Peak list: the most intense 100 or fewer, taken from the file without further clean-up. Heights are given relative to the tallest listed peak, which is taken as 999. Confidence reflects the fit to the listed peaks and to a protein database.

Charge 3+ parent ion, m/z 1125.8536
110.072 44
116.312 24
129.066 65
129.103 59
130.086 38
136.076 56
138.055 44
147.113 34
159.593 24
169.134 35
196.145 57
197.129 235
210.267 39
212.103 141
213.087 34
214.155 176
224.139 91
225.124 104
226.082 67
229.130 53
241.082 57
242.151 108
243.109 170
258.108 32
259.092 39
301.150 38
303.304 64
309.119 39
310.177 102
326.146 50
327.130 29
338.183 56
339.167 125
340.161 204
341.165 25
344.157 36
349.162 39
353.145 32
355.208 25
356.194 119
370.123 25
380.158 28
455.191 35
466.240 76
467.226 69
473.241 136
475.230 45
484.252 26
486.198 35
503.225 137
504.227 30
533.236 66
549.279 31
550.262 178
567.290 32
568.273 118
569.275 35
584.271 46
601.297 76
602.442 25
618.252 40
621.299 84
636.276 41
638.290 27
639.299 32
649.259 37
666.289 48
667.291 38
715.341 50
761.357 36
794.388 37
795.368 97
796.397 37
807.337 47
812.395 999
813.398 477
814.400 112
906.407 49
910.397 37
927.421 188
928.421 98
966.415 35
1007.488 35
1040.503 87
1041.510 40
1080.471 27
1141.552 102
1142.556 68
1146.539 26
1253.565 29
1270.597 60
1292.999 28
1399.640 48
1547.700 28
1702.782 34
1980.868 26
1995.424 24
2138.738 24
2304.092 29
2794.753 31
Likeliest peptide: QLNQTASAPNHTADNGVGAEEETLDPNQYYK
Match confidence: 0.90
Monoisotopic mass: 3374.5287 Da
Precursor error: +3.0 ppm
Share of listed intensity explained: 75%
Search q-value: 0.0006
Observed mass: 3374.539 Da
Peak assignments:
m/z 147.113: y1
m/z 310.177: y2
m/z 473.241: y3
m/z 601.297: y4
m/z 301.150: y4^2
m/z 715.341: y5
m/z 812.395: y6
m/z 927.421: y7
m/z 1040.503: y8
m/z 1141.552: y9
m/z 1270.597: y10
m/z 1399.640: y11
m/z 242.151: b2
m/z 356.194: b3
m/z 484.252: b4
m/z 129.103: y1-18
m/z 130.086: y1-17
m/z 584.271: y4-17
m/z 795.368: y6-17
m/z 910.397: y7-17
m/z 1253.565: y10-17
m/z 224.139: b2-18
m/z 225.124: b2-17
m/z 338.183: b3-18
m/z 339.167: b3-17
m/z 466.240: b4-18
m/z 467.226: b4-17
m/z 567.290: b5-18
m/z 568.273: b5-17
m/z 796.397: b8-18
m/z 1007.488: b10-18
m/z 1702.782: b17-17
m/z 214.155: a2
m/z 129.066: internal-GA
m/z 212.103: internal-PN
m/z 213.087: internal-DP
m/z 241.082: internal-EE-18
m/z 243.109: internal-NQ
m/z 258.108: internal-GAE
m/z 259.092: internal-EE
m/z 326.146: internal-NQT-18
m/z 327.130: internal-DPN
m/z 340.161: internal-PNQ
m/z 344.157: internal-NQT
m/z 349.162: internal-PNH
m/z 455.191: internal-QYY
m/z 503.225: internal-PNQY
m/z 636.276: internal-PNHTAD
m/z 666.289: internal-PNQYY
m/z 110.072: immonium H
m/z 136.076: immonium Y
m/z 341.165: internal-PNQ iso1
m/z 504.227: internal-PNQY iso1
m/z 569.275: b5-17 iso1
m/z 667.291: internal-PNQYY iso1
m/z 813.398: y6 iso1
m/z 814.400: y6 iso2
m/z 928.421: y7 iso1
m/z 1041.510: y8 iso1
m/z 1142.556: y9 iso1

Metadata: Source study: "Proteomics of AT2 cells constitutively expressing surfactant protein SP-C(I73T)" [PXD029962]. The analysed material came from Mus musculus. Experimental condition: strain: C57BL/6J; material: isolated lung alveolar type 2 cells; genotype: Sftpc I73T knock-in with Emc3 deletion in AT2 cells (I73T/CreERT;Emc3 flox/flox). Digestion: trypsin. Setup: Q Exactive HF, HCD.